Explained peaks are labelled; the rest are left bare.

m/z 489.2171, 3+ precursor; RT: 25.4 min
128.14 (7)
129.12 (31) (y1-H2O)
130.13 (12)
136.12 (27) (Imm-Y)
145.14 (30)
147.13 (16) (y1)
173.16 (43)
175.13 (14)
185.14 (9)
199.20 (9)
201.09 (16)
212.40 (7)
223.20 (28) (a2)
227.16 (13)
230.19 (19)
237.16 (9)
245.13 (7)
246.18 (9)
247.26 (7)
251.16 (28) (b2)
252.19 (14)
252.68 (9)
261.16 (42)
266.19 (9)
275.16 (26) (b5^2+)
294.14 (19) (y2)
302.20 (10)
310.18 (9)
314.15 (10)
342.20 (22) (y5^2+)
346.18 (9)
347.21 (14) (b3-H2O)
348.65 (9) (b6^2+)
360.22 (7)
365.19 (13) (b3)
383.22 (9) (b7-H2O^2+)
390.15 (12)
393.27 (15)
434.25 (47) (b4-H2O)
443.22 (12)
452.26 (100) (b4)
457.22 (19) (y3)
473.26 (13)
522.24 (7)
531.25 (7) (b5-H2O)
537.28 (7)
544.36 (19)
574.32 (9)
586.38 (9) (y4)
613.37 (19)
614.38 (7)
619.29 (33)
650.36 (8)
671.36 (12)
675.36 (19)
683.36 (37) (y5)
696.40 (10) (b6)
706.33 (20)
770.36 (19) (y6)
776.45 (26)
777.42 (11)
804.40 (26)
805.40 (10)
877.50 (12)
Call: HINSPM(+15.99)SPEYM(+15.99)K, probability 0.99
Molecular formula: C62H96N16O21S2 | Precursor error: -5.6 ppm | Matched intensity: 44% | Bond coverage: 10 of 11 | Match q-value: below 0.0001 | Precursor neutral mass: 1464.629 Da | Stretches of unproven order: H1-I2

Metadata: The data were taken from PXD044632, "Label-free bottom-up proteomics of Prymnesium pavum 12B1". Sample organism: Prymnesium parvum. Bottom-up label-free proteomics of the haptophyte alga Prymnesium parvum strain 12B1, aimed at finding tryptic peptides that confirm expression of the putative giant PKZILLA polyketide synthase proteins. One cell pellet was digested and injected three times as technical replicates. Sample details: strain: 12B1; material: lyophilized cell pellet; extract: tryptic peptides (urea/SDS lysate). Proteins were cut into peptides with trypsin. Instrument: Orbitrap Fusion; fragmentation: HCD. Expect fragment mass errors of up to 0.5 m/z.